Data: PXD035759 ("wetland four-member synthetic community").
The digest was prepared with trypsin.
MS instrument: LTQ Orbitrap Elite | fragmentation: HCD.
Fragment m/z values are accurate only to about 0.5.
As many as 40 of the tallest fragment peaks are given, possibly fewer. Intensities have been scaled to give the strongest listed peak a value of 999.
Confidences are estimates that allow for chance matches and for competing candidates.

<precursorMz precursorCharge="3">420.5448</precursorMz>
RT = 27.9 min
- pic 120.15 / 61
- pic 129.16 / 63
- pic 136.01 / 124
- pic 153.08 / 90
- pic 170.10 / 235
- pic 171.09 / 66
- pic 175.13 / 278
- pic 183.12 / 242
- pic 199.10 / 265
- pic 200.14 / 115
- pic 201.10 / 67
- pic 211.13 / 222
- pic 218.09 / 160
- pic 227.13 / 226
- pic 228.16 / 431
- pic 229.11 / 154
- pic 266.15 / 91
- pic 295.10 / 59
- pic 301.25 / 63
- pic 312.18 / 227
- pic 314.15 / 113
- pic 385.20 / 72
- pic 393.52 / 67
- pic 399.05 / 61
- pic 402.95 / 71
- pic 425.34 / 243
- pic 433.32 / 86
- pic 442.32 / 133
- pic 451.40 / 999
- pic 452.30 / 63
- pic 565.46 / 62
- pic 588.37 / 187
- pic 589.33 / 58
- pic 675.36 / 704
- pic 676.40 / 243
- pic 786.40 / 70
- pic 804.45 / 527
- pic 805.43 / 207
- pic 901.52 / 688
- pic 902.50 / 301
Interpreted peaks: {"175.13": "y1 +R", "312.18": "y2 +H", "425.34": "y3 +L", "588.37": "y4 +Y", "675.36": "y5 +S", "804.45": "y6 +E", "402.95": "y6 2+", "901.52": "y7 +P", "451.40": "y7 2+", "301.25": "y7 3+", "228.16": "b2 +LN", "786.40": "y6-H2O", "442.32": "y7-H2O 2+", "211.13": "b2-NH3", "136.01": "imm. Y", "589.33": "y4 13C", "676.40": "y5 13C", "805.43": "y6 13C", "902.50": "y7 13C"}
Plausible peptides: {"LNMPESYLHR": "99%"}
Precursor error: -0.2 ppm
Explained intensity: 70%
Backbone bonds with an ion: 8 of 9
Protein: TIGR04066 family peptide maturation system protein (Ccel_2369, B8I5G6)
Precursor neutral mass: 1258.613 Da
Order taken from the database: L1-N2